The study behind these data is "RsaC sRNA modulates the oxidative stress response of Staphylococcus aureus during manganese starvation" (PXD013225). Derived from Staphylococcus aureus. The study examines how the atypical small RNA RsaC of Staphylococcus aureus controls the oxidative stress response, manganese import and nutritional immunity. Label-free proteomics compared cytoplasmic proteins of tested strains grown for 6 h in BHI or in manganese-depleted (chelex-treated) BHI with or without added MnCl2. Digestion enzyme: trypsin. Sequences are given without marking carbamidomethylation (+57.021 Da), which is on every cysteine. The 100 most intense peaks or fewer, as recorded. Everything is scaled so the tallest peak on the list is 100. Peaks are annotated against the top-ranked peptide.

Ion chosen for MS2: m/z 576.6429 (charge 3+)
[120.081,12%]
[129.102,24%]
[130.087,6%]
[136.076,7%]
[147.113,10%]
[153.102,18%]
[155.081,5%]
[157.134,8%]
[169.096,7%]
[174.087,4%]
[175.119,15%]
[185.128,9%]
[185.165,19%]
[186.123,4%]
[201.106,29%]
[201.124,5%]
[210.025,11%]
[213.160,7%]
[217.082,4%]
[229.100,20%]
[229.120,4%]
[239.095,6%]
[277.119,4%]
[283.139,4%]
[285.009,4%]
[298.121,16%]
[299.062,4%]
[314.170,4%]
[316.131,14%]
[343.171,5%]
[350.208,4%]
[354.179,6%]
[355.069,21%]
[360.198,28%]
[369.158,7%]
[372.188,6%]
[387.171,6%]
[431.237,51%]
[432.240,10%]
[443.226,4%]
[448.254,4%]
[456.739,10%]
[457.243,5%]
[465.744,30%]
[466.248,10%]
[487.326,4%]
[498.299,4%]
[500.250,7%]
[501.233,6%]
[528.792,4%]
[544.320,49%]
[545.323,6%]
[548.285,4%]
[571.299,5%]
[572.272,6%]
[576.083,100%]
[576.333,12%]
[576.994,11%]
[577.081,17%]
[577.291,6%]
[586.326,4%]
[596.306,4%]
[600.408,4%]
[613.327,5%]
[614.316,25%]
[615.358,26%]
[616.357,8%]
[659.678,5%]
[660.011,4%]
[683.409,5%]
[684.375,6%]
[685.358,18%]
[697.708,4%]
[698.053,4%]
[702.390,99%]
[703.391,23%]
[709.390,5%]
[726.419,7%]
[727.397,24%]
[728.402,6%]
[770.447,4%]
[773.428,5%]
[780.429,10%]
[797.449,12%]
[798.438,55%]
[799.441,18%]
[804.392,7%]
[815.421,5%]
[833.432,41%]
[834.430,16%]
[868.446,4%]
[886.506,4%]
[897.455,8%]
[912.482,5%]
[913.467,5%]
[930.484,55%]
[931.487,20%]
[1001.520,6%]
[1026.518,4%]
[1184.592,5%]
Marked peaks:
157.134	internal LA-CO
169.096	internal AP
175.119	y1
185.128	internal LA
186.123	internal GK
201.106	internal PM-CO
229.100	internal PM
283.139	b3-H2O
298.121	internal PMS-H2O
314.170	internal AEL
316.131	internal PMS
343.171	y3-NH3
354.179	b4-H2O
360.198	y3
372.188	b4
387.171	internal APMS
431.237	y4
432.240	y4 isotope
448.254	b9++
456.739	y9-H2O++
457.243	y9-H2O++ isotope
465.744	y9++
466.248	y9++ isotope
500.250	internal PMSAI
501.233	b5
544.320	y5
545.323	y5 isotope
548.285	b11-H2O++
596.306	b6-H2O
614.316	b6
615.358	y6
616.357	y6 isotope
684.375	y7-H2O
685.358	y7-NH3
702.390	y7
703.391	y7 isotope
709.390	b7-H2O
727.397	b7
728.402	b7 isotope
770.447	a8
780.429	b8-H2O
798.438	b8
799.441	b8 isotope
815.421	y8-H2O
833.432	y8
834.430	y8 isotope
912.482	y9-H2O
913.467	y9-NH3
930.484	y9
931.487	y9 isotope
1001.520	y10
1026.518	b10
1184.592	b12
Ranking:
1. N[Deamidated]GKAELLAPMSAIAGQR: 0.98
PTMs: deamidation on N1 | Elemental formula: C73H126N22O24S | Theoretical neutral mass: 1726.9036 Da | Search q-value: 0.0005 | Protein: Alanine dehydrogenase 1 (ald1, P63478) | Residues: 121-137 | Protein's organism: Staphylococcus aureus | Neutral mass: 1726.907 Da